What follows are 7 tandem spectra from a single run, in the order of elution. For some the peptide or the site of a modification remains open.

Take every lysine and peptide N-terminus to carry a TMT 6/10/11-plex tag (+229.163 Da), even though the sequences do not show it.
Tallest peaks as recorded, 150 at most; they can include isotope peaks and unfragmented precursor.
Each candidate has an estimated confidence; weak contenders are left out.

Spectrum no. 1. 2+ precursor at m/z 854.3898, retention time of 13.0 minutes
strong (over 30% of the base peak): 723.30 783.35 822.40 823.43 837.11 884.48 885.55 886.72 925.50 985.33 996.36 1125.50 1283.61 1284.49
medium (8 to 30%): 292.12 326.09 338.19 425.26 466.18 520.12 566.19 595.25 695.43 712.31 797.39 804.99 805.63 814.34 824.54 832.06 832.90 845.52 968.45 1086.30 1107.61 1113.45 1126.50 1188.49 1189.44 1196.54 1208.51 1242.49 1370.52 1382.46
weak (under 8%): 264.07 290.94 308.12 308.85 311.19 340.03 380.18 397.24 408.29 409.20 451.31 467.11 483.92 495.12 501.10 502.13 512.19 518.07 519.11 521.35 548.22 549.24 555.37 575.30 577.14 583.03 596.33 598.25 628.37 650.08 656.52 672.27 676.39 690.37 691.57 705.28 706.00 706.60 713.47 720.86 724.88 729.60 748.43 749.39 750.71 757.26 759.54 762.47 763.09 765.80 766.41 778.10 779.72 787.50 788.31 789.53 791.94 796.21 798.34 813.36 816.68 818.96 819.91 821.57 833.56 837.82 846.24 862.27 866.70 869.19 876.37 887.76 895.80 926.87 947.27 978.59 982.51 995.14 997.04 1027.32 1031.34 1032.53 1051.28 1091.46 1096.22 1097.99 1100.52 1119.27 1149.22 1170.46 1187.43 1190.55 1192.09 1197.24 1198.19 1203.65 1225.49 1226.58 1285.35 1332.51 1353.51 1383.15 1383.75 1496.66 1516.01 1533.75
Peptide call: no reliable match

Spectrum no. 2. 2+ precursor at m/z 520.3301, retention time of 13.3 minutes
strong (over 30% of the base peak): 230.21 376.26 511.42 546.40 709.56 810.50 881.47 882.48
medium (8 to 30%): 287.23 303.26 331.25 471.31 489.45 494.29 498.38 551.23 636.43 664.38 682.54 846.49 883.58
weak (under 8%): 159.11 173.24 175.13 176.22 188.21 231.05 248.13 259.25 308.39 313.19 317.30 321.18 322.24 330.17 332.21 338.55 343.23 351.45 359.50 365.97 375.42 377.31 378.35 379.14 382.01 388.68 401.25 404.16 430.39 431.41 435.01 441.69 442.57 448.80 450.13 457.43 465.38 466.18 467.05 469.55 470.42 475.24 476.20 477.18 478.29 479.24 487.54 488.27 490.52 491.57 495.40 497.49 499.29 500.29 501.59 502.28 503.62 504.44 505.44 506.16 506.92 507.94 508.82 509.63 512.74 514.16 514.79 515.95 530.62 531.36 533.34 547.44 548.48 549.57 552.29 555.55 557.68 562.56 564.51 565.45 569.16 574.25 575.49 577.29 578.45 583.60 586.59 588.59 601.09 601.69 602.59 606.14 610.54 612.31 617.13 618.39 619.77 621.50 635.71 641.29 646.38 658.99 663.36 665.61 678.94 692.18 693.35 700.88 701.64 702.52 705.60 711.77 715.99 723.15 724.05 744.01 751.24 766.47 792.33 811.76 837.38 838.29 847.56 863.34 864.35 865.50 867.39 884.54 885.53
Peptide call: unknown

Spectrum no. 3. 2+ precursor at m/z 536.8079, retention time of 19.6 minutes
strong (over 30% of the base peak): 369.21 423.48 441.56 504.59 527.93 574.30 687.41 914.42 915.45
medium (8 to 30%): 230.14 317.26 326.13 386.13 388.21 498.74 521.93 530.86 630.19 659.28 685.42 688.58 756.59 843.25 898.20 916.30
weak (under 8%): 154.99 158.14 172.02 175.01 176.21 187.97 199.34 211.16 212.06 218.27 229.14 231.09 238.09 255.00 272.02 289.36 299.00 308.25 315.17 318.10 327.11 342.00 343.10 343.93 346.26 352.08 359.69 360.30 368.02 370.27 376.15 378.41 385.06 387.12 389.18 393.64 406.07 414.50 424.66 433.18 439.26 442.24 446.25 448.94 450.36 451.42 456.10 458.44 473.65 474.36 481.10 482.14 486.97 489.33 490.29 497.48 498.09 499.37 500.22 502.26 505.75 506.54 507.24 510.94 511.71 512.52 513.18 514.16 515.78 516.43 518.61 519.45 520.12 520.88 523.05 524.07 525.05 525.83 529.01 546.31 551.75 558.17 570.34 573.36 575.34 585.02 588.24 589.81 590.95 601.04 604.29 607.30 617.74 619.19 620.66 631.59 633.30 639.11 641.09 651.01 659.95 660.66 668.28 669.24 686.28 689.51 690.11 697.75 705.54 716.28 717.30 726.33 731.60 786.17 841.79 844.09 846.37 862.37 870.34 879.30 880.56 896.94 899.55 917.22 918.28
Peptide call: SAWLPGGR, fairly high, 95%
Chemical formula: C46[13C]4H78N13[15N]O12
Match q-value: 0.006
Peak labels: 175.01 is y1 | 317.26 is b1 | 360.30 is a2 | 386.13 is y4 | 387.12 is y4+i | 388.21 is b2 | 389.18 is b2+i | 499.37 is y5 | 500.22 is y5+i | 527.93 is p-H2O²⁺ | 546.31 is a3 | 574.30 is b3 | 575.34 is b3+i | 685.42 is y6 | 686.28 is y6+i | 687.41 is b4 | 688.58 is b4+i | 756.59 is y7 | 880.56 is b7-H2O

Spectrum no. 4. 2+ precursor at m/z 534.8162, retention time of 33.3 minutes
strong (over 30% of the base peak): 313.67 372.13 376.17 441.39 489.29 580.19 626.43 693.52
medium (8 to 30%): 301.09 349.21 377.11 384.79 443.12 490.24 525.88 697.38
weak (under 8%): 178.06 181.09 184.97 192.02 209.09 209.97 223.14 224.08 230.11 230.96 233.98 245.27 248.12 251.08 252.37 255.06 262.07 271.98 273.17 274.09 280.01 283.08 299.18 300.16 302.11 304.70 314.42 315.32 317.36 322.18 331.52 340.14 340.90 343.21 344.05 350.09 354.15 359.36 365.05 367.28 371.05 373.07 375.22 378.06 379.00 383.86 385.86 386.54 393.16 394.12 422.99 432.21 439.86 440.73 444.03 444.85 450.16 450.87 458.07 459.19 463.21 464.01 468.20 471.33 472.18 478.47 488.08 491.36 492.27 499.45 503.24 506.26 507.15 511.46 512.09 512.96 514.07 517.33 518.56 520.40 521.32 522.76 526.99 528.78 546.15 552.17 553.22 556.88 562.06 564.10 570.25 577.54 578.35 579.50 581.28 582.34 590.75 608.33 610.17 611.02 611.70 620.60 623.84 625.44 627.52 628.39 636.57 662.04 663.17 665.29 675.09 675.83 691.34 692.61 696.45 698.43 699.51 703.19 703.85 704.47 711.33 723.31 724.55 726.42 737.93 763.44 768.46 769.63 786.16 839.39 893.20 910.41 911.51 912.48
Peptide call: unidentified

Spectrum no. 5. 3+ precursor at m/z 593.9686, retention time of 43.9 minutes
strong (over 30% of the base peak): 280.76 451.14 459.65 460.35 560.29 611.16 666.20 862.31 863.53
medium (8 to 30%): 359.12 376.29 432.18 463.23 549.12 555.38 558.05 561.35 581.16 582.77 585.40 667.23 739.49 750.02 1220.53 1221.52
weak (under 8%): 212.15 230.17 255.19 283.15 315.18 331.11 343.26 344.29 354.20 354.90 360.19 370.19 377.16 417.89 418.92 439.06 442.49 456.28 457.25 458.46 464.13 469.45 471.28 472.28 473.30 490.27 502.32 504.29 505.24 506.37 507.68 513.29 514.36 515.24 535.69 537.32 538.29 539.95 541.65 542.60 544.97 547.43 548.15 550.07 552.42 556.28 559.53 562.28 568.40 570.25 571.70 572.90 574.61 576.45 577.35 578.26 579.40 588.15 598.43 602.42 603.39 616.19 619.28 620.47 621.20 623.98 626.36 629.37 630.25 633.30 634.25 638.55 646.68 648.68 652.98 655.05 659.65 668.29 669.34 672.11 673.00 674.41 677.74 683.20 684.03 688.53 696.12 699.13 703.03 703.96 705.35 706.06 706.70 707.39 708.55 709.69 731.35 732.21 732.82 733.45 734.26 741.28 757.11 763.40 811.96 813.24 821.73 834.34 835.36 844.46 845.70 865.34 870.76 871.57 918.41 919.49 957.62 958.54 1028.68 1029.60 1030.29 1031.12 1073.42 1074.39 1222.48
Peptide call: unknown

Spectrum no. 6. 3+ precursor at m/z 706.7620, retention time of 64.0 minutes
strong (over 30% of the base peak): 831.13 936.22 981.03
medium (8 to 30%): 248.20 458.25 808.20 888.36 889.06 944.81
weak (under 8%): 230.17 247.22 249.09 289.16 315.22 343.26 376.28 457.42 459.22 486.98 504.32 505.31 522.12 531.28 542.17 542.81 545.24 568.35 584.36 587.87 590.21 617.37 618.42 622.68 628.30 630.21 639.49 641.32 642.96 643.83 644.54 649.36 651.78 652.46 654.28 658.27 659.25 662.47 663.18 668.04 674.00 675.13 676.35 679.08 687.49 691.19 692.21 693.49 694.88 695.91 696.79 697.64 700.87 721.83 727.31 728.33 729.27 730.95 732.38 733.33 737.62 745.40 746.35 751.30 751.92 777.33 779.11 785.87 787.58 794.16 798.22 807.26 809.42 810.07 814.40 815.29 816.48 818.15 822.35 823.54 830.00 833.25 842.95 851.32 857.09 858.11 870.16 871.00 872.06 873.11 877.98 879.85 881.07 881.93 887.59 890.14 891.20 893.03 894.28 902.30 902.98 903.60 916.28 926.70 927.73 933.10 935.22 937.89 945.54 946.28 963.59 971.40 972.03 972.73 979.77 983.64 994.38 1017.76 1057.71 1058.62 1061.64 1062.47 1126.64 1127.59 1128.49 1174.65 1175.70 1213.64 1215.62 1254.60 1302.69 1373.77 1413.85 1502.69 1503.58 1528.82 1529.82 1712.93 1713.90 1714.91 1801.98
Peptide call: no confident match

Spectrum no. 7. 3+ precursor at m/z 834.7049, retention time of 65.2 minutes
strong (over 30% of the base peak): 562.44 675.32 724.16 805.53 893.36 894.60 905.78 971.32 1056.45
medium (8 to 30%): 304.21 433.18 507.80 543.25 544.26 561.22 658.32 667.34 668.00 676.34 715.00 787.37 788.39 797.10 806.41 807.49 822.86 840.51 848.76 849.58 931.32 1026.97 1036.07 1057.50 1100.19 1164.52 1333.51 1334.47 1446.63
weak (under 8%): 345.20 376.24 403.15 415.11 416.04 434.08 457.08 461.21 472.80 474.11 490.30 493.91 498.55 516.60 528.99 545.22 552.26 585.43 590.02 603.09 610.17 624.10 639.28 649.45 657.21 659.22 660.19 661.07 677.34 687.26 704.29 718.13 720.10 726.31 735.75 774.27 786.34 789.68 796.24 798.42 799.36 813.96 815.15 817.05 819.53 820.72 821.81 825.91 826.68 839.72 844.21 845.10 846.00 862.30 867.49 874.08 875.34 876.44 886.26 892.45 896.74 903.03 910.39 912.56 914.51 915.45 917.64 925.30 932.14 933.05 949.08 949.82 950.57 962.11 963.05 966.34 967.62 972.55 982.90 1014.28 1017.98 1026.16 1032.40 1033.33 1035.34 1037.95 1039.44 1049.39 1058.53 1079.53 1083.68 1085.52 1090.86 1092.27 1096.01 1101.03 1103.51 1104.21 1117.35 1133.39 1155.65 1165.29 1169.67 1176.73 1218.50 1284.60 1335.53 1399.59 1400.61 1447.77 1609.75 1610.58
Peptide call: no confident match

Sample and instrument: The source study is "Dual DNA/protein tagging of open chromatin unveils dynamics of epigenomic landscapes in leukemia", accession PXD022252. Taxon: Homo sapiens. The sample: material: nuclear lysate; extract: streptavidin enrichment of biotin-tagged chromatin proteins. Proteins were cut into peptides with trypsin. The instrument was LTQ Orbitrap, and the fragmentation method was CID. Fragments were measured at unit resolution, so match them within 0.5 m/z.